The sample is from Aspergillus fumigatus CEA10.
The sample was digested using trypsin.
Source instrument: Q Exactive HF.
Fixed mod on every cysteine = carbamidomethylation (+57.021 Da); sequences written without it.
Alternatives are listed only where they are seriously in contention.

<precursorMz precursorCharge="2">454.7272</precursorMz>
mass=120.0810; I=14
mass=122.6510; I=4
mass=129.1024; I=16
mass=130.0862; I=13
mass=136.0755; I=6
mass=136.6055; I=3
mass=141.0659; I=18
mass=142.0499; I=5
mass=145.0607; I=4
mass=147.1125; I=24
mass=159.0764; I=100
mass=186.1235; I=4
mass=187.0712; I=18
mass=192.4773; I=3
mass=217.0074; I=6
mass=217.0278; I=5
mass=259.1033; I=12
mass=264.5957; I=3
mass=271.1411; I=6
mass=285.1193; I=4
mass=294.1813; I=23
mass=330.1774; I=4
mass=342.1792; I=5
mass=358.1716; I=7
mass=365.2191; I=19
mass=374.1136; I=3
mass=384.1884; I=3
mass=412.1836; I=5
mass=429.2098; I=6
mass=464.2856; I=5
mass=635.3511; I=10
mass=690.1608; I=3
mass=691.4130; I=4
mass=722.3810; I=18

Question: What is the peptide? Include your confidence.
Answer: DASGNVAFK
Conf.: firm

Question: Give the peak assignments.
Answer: 120.0810 imm. F, 129.1024 y1-H2O, 130.0862 y1-NH3, 145.0607 internal SG, 147.1125 y1, 159.0764 a2, 187.0712 b2, 259.1033 internal SGN, 271.1411 internal GNV, 294.1813 y2, 342.1792 internal GNVA, 358.1716 internal SGNV, 365.2191 y3, 464.2856 y4, 635.3511 y6, 722.3810 y7

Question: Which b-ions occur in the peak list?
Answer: b2.

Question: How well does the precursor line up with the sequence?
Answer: Calculation gives m/z 454.7272, hence an error of -0.1 ppm.

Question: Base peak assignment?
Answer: m/z 159.0764 corresponds to a2, i.e. the first 2 residues (DA), charge 1+, minus CO.